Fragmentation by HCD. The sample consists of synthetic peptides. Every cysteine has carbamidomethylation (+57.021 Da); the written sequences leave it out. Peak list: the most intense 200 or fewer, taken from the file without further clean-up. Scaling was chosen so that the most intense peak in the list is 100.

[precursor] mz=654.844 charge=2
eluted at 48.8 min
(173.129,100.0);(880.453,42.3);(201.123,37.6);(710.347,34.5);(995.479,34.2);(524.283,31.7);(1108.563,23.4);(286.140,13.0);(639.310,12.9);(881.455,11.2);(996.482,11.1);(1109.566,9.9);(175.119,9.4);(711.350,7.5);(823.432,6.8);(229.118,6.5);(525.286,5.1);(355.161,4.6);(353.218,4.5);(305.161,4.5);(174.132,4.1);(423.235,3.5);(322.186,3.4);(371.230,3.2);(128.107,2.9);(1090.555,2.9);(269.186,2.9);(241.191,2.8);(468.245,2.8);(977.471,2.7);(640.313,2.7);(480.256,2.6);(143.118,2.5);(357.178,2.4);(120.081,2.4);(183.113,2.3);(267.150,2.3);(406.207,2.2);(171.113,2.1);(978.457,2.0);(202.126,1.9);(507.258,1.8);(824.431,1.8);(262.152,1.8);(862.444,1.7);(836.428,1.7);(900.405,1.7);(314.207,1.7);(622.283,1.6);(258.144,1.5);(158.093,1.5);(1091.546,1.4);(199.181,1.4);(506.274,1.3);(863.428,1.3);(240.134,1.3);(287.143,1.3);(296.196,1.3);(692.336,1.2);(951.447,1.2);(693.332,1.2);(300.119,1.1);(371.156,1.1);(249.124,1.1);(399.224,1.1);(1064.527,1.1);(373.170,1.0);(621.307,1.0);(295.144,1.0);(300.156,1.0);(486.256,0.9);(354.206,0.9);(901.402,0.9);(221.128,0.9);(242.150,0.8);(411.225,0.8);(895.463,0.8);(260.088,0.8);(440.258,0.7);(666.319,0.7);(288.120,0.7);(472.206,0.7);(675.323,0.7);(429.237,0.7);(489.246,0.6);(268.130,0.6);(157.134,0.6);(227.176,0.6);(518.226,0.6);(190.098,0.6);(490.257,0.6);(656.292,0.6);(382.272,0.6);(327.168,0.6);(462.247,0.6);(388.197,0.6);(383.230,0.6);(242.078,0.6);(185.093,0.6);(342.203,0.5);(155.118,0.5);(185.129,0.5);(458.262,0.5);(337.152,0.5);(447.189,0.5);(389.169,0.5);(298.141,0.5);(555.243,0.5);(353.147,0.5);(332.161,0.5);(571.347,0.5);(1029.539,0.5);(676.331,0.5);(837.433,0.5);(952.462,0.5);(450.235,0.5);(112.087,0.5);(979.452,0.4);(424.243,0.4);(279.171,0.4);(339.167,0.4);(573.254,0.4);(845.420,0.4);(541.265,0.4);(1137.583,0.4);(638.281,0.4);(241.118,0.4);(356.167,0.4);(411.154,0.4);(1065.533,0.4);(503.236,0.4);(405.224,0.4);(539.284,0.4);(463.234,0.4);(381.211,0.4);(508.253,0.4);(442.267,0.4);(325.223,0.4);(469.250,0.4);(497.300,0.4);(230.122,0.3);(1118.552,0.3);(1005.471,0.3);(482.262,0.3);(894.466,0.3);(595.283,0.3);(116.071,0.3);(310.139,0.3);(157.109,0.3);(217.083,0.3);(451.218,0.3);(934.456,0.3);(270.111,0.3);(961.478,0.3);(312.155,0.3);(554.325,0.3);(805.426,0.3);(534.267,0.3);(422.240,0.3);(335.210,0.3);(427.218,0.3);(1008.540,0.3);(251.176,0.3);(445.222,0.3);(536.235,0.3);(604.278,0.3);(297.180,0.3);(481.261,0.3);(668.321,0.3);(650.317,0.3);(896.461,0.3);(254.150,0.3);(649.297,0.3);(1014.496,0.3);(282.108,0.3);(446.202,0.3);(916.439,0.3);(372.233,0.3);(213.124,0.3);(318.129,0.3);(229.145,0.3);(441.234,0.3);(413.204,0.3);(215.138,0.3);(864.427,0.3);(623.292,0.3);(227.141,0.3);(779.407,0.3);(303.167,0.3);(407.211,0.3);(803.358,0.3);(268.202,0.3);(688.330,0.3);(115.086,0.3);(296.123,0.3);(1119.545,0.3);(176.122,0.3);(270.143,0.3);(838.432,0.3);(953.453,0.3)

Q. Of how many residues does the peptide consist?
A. 12 amino acid residues.

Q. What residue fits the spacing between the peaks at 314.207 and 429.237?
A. The observed gap, 115.030, agrees with the residue mass of aspartate (D), 115.027.

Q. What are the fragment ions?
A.
y1	175.12
y2	322.19
y3	423.24
y4	524.28
y5	639.31
y6	710.35
y7	823.43
y8	880.45
y9	995.48
y10	1108.56
b2	201.12
b3	314.21
b4	429.24
b5	486.26
y1-H2O	157.11
y1-NH3	158.09
y2-NH3	305.16
y3-H2O	405.22
y3-NH3	406.21
y4-H2O	506.27
y4-NH3	507.26
y5-NH3	622.28
y6-H2O	692.34
y7-H2O	805.43
y8-H2O	862.44
y8-NH3	863.43
y9-H2O	977.47
y9-NH3	978.46
y10-H2O	1090.56
b2-H2O	183.11
b3-H2O	296.20
b4-H2O	411.23
b5-H2O	468.25
a2	173.13
a5	458.26
int. GL-CO	143.12
int. LA-CO	157.13
int. GL	171.11
int. LA	185.13
int. IL-CO	199.18
int. DT	217.08
int. TF-CO	221.13
int. IL	227.18
int. LD	229.12
int. GLA	242.15
int. TF	249.12
int. ADT-H2O	270.11
int. LDG	286.14
int. ADT	288.12
int. DTT-H2O	300.12
int. LAD	300.16
int. DTT	318.13
int. ILD	342.20
int. DGLA	357.18
int. ADTT	389.17
int. ILDG	399.22
immonium R-NH3	112.09
immonium F	120.08
a2+i	174.13
y1+i	176.12
b2+i	202.13
int. LD+i	230.12
int. LDG+i	287.14
y3-NH3+i	407.21
b5-H2O+i	469.25
y4+i	525.29
y5-NH3+i	623.29
y5+i	640.31
y6+i	711.35
y7+i	824.43
y8-NH3+i	864.43
y8+i	881.46
y9-NH3+i	979.45
y9+i	996.48
y10+i	1109.57

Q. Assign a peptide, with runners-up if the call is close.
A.
1) SILDGLADTTFR: confident, 99%

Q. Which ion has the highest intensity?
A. The signal at m/z 173.129 corresponds to a2, namely the first 2 residues (SI), charge 1+, minus CO.

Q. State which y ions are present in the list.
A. y1, y2, y3, y4, y5, y6, y7, y8, y9 and y10.

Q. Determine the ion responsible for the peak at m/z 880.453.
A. Peak m/z 880.453 -> y8: the last 8 residues (GLADTTFR), charge 1+.